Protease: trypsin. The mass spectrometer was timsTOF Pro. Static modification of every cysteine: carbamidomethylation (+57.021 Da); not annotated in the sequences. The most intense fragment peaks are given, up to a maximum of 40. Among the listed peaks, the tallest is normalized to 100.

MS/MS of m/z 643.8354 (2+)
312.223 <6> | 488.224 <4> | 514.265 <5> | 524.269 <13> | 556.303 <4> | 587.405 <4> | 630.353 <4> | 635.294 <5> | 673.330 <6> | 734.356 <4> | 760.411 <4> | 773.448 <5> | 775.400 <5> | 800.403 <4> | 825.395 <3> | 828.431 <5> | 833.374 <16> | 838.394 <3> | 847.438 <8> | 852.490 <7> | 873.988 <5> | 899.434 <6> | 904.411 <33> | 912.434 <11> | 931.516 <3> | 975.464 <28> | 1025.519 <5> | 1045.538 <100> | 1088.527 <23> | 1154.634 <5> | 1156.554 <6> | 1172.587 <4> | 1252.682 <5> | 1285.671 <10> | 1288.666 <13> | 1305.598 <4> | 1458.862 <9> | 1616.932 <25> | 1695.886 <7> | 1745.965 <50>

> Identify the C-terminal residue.
The residue is proline (P).

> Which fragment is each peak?
673.330,y5
833.374,y6
904.411,y7
975.464,y8
488.224,y8²⁺
1088.527,y9
312.223,b3

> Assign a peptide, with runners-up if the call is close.
  VVLAACSWQRP, 0.99